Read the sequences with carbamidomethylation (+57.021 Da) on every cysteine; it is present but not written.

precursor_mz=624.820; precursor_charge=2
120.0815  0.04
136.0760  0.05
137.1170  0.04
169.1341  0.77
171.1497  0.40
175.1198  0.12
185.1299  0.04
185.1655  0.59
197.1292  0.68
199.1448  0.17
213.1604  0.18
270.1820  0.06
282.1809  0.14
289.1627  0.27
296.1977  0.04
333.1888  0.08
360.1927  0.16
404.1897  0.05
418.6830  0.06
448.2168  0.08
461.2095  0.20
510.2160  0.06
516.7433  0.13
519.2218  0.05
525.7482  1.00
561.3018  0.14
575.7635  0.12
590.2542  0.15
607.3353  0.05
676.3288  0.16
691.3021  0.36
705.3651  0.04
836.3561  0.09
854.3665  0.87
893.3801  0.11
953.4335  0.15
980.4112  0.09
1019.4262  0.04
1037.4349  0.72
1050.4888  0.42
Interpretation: VVPVYTEGDGGR
Probability correct: 0.99
Formula: C54H85N15O19 | Matched intensity: 68% | From protein: Collagen alpha-1(XII) chain (COL12A1, Q99715) | Protein positions: 1913-1924 | Measured neutral mass: 1247.625 Da
Labelled peaks:
120.0815  0.04 = unassigned
136.0760  0.05 = imm(Y)
137.1170  0.04 = unassigned
169.1341  0.77 = int(VP-CO)
171.1497  0.40 = a2
175.1198  0.12 = y1
185.1299  0.04 = unassigned
185.1655  0.59 = unassigned
197.1292  0.68 = int(VP)
199.1448  0.17 = b2
213.1604  0.18 = unassigned
270.1820  0.06 = unassigned
282.1809  0.14 = unassigned
289.1627  0.27 = y3
296.1977  0.04 = b3
333.1888  0.08 = unassigned
360.1927  0.16 = int(PVY)
404.1897  0.05 = y4
418.6830  0.06 = y8-H2O^2
448.2168  0.08 = unassigned
461.2095  0.20 = y5
510.2160  0.06 = unassigned
516.7433  0.13 = y10-H2O^2
519.2218  0.05 = unassigned
525.7482  1.00 = y10^2
561.3018  0.14 = unassigned
575.7635  0.12 = unassigned
590.2542  0.15 = y6
607.3353  0.05 = unassigned
676.3288  0.16 = unassigned
691.3021  0.36 = y7
705.3651  0.04 = unassigned
836.3561  0.09 = y8-H2O
854.3665  0.87 = y8
893.3801  0.11 = unassigned
953.4335  0.15 = y9
980.4112  0.09 = unassigned
1019.4262  0.04 = unassigned
1037.4349  0.72 = unassigned
1050.4888  0.42 = y10

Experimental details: Sampled organism(s): Homo sapiens. Tandem mass spectra were obtained by HCD.